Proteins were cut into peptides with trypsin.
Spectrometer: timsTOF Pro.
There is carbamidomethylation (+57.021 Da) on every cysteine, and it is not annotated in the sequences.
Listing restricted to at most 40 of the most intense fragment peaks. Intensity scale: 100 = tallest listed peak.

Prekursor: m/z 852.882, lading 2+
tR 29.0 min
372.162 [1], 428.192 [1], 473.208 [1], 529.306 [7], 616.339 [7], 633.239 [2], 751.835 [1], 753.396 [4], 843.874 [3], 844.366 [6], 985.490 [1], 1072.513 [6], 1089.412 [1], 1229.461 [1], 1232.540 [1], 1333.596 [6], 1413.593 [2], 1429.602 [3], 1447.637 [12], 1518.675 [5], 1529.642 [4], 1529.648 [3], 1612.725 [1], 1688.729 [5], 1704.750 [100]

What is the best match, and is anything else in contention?
WANTCSMTHSPVSAR
Confidence: 99%

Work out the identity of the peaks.
b3+ at 372.162, b4+ at 473.208, y5+ at 529.306, y6+ at 616.339, b5+ at 633.239, y7+ at 753.396, p-H2O++ at 843.874, p-NH3++ at 844.366, y9+ at 985.490, y10+ at 1072.513, b9+ at 1089.412, y11+ at 1232.540, y12+ at 1333.596, y13-H2O+ at 1429.602, y13+ at 1447.637, y14+ at 1518.675, p+ at 1704.750

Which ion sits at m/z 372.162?
The peak at m/z 372.162 comes from b3+, that is, the first 3 residues (WAN), charge 1+.